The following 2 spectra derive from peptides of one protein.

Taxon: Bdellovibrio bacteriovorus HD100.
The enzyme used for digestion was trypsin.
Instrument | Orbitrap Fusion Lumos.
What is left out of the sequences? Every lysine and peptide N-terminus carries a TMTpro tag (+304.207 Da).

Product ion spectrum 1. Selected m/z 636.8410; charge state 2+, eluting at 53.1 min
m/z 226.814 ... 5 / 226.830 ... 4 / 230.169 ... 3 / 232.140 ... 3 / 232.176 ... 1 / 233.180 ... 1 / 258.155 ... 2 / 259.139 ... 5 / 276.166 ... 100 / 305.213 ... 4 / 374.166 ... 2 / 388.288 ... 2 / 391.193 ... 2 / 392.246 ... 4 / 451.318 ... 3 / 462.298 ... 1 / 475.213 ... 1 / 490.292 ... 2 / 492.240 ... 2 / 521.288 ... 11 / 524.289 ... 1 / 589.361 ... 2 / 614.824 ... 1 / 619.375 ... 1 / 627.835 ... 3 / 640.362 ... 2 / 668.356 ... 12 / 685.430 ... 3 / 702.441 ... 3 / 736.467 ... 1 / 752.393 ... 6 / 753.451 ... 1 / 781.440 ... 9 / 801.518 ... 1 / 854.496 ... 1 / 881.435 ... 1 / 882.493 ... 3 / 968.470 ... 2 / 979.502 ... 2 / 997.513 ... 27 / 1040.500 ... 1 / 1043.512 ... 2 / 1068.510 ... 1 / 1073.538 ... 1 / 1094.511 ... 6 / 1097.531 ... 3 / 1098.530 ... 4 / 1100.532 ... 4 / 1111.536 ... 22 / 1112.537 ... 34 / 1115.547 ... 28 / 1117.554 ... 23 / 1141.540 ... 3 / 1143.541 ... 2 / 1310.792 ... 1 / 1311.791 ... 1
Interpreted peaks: 276.166 (y2 +TR), 391.193 (y3 +D), 492.240 (y4 +T), 752.393 (y6 +FL), 881.435 (y7 +E), 392.246 (b1 +S), 521.288 (b2 +E), 668.356 (b3 +F), 781.440 (b4 +L), 882.493 (b5 +T), 997.513 (b6 +D), 258.155 (y2-H2O), 259.139 (y2-NH3), 374.166 (y3-NH3), 475.213 (y4-NH3), 979.502 (b6-H2O), 640.362 (a3), 753.451 (a4), 854.496 (a5), 627.835 (precursor-H2O(2+)), 305.213 (tag ion)
Best match: SEFLTDTR [99%]

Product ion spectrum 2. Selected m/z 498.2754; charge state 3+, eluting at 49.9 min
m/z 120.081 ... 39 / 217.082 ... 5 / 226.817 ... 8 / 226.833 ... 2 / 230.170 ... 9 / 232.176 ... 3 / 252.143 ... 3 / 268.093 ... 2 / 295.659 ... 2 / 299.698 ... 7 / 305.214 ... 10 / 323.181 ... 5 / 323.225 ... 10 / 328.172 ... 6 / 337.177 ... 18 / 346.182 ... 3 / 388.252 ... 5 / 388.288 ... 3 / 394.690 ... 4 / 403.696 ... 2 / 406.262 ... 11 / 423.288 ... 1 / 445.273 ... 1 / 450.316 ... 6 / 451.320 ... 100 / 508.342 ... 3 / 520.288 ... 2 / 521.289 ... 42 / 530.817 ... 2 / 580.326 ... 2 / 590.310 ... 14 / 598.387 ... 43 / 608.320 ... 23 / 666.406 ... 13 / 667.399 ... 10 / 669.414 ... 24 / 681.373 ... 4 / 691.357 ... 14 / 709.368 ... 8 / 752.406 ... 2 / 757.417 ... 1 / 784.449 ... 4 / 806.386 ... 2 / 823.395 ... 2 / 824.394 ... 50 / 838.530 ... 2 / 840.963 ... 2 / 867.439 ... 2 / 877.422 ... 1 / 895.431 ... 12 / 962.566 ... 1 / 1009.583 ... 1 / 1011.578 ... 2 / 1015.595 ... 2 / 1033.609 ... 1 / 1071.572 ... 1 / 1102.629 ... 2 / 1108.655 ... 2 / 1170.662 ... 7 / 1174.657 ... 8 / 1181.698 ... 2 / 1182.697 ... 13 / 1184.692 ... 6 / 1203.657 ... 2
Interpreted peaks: 451.320 (y1 +K), 598.387 (y2 +F), 299.698 (y2(2+)), 784.449 (y4 +DA), 406.262 (b1 +T), 521.289 (b2 +D), 608.320 (b3 +S), 709.368 (b4 +T), 824.394 (b5 +D), 895.431 (b6 +A), 590.310 (b3-H2O), 691.357 (b4-H2O), 806.386 (b5-H2O), 877.422 (b6-H2O), 580.326 (a3), 681.373 (a4), 867.439 (a6), 217.082 (int TD), 120.081 (imm. F), 305.214 (tag ion)
Best match: TDSTDAFK [99%]

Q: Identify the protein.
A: Large ribosomal subunit assembly factor BipA (typA, Q6MRF0).

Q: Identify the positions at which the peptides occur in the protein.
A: TDSTDAFK (352-359), SEFLTDTR (455-462).

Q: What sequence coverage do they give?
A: That is 16 of 604 residues, so 3%.